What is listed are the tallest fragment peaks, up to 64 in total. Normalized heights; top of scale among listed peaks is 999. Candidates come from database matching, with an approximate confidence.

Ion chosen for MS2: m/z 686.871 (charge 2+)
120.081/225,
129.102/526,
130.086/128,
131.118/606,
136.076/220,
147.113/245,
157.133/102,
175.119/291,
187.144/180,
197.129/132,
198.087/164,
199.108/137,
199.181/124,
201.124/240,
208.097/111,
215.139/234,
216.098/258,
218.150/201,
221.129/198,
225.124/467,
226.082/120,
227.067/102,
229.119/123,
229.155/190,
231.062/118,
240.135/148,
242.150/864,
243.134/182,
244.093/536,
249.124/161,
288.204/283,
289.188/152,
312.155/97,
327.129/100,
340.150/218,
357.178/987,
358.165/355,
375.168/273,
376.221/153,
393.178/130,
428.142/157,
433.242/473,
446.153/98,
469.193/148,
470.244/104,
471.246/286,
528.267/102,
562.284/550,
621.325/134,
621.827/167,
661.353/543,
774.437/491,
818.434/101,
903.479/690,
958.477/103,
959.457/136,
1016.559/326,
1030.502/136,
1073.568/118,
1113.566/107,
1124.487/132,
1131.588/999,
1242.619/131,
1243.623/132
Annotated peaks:
1131.588 → y11
357.178 → b3
242.150 → b2
903.479 → y9
562.284 → y6
661.353 → y7
244.093 → int(QD)
129.102 → y1-H2O
774.437 → y8
433.242 → y5
225.124 → b2-NH3
1016.559 → y10
471.246 → int(DIEI)
216.098 → int(GSA)
147.113 → y1
201.124 → y2-NH3
215.139 → int(IE-CO)
340.150 → b3-NH3
218.150 → y2
243.134 → int(IE)
621.827 → y12-H2O++ iso1
198.087 → int(GSA-H2O)
376.221 → y4
289.188 → y3
621.325 → y12-H2O++
1243.623 → y12-NH3 iso1
1242.619 → y12-NH3
130.086 → y1-NH3
229.119 → int(DI)
Proposed peptide: LQDIEIVEGSAAK
Probability correct: 99%
Molecular formula: C59H101N15O22 | Calculated mass: 1371.7246 Da | Matched intensity: 64% | Bond coverage: 11 of 12

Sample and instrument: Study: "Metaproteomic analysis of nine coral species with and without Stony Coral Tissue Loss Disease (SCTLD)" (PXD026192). Experimental condition: organism: Pseudodiploria clivosa; material: coral nubbin (tissue with skeleton). Protein cleavage by trypsin. Instrument: Orbitrap Fusion Lumos.